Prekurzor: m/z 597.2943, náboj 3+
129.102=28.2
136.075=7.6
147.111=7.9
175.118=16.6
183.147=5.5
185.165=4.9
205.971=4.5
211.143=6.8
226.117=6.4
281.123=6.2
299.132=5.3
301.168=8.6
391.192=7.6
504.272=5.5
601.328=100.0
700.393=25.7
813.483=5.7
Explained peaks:
  175.118 y1 +R
  391.192 y3 +SE
  504.272 y4 +I
  601.328 y5 +P
  301.168 y5++
  700.393 y6 +V
  813.483 y7 +I
  183.147 internal PI-CO
  211.143 internal PI
  226.117 internal QP
  281.123 internal PNS-H2O
  299.132 internal PNS
Sequence: SSFNDQPNSIVPISER
Reliability: probable, 90%
Close rivals: none
PTMs: none; Monoisotopic mass: 1788.8642 Da; Error: -1.8 ppm; Backbone bonds with an ion: 6 of 15; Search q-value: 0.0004; Organism: Saccharomyces cerevisiae; Observed mass: 1788.861 Da

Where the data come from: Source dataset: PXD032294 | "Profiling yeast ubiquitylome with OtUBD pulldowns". organism=Saccharomyces cerevisiae. The digestion used trypsin. These spectra were measured on Q Exactive.